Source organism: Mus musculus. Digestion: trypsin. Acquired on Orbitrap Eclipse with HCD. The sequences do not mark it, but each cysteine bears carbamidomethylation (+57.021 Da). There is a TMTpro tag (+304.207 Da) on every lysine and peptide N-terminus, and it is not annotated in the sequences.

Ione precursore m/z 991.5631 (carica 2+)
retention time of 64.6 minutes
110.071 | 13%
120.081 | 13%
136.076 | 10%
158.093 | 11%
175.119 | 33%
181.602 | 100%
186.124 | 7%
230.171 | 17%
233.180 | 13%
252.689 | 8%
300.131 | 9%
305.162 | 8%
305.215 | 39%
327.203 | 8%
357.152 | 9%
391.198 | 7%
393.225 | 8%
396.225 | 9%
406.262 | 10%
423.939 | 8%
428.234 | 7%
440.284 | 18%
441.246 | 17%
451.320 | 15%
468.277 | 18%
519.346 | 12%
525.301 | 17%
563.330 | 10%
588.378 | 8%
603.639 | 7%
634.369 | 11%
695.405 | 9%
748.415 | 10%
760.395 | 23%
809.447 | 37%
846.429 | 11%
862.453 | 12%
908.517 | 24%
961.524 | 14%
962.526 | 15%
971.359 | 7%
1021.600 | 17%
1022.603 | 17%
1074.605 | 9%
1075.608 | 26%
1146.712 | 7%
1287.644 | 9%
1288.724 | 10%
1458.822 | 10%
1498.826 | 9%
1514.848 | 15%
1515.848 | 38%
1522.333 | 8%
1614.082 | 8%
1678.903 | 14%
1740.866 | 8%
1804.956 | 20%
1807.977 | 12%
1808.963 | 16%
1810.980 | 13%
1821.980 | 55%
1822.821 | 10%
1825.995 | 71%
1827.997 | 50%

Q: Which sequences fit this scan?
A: YGGLNVLVNNAGIAFR (near certain)

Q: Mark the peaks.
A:
ion	m/z
immonium F	120.081
immonium Y	136.076
y1-NH3+	158.093
y1+	175.119
NNA internal	300.131
y2-NH3+	305.162
whole tag	305.215
LNV internal	327.203
NNAG internal	357.152
y3+	393.225
a1+	440.284
LVNN internal	441.246
b1+	468.277
b2+	525.301
y5+	563.330
y6+	634.369
b4+	695.405
y7+	748.415
b5+	809.447
y8+	862.453
b6+	908.517
y9+	961.524
y9+ isotope	962.526
b7+	1021.600
b7+ isotope	1022.603
y10+	1074.605
y15+	1514.848

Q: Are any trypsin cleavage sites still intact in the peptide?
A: Missed sites: 0.